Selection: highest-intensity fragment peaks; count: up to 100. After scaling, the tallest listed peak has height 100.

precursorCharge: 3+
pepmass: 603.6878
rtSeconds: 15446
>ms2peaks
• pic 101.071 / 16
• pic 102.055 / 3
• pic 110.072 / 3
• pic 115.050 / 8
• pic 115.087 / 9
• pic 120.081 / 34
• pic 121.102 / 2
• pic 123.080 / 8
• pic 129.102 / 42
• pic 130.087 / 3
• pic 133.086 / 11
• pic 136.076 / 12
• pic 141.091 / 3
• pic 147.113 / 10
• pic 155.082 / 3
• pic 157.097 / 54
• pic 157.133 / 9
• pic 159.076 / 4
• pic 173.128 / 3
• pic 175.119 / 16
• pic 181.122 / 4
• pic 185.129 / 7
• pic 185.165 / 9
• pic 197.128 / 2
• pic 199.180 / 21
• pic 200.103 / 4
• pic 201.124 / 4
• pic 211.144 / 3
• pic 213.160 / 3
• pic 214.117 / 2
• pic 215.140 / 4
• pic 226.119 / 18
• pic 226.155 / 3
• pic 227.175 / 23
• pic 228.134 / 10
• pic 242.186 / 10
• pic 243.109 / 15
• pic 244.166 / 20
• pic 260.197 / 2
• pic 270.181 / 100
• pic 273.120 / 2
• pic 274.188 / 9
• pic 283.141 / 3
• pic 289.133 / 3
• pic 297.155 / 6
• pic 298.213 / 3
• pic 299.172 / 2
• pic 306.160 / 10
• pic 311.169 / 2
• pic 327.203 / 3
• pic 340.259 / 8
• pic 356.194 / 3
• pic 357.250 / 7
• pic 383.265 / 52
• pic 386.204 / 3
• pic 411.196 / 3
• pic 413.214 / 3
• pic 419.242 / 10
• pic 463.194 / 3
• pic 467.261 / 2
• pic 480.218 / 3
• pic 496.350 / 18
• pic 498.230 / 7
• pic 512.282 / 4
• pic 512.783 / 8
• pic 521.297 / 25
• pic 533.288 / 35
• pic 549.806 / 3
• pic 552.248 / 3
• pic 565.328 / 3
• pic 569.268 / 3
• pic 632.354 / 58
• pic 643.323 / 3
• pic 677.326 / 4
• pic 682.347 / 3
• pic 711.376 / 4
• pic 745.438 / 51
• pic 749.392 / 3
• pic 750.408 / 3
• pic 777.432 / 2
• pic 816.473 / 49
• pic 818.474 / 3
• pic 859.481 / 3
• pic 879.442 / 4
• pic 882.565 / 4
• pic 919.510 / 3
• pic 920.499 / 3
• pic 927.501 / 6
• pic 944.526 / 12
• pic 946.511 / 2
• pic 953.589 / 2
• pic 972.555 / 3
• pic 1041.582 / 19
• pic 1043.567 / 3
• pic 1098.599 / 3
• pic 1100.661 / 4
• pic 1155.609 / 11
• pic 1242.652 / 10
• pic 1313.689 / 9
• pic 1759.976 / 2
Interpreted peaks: 175.119 [y1 +R]; 306.160 [y2 +M]; 419.242 [y3 +I]; 533.288 [y4 +N]; 632.354 [y5 +V]; 745.438 [y6 +L]; 816.473 [y7 +A]; 944.526 [y8 +Q]; 1041.582 [y9 +P]; 521.297 [y9^2+]; 1098.599 [y10 +G]; 549.806 [y10^2+]; 1242.652 [y12 +SG]; 1313.689 [y13 +A]; 157.097 [b1 +[+43.0058]-L]; 270.181 [b2 +I]; 383.265 [b3 +I]; 496.350 [b4 +L]; 289.133 [y2-NH3]; 927.501 [y8-NH3]; 512.783 [y9-NH3^2+]; 818.474 [y16-NH3^2+]; 129.102 [a1]; 242.186 [a2]; 115.050 [int. GG]; 155.082 [int. GP]; 157.133 [int. LA-CO]; 159.076 [int. AS]; 185.129 [int. LA]; 185.165 [int. LV-CO]; 199.180 [int. II-CO]; 200.103 [int. QA]; 213.160 [int. LV]; 214.117 [int. VN]; 226.119 [int. PQ]; 227.175 [int. II]; 228.134 [int. NI]; 273.120 [int. ASGG]; 283.141 [int. GPQ]; 297.155 [int. PQA]; 298.213 [int. ILA]; 327.203 [int. LVN]; 340.259 [int. IIL]; 101.071 [Imm-Q]
Proposed sequence: [+43.0058]-LIILASGGPQALVNIMR, 0.99
Elemental formula: C80H141N23O22S | Monoisotopic mass: 1808.0342 Da | Precursor mass error: +4.1 ppm | Matched intensity: 73% | Protein's organism: Homo sapiens | Precursor neutral mass: 1808.042 Da

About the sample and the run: Source species: Homo sapiens. Sample conditions: material: cell line; strain: SNU119. Proteins were subjected to digestion with trypsin. The data were collected using HCD fragmentation.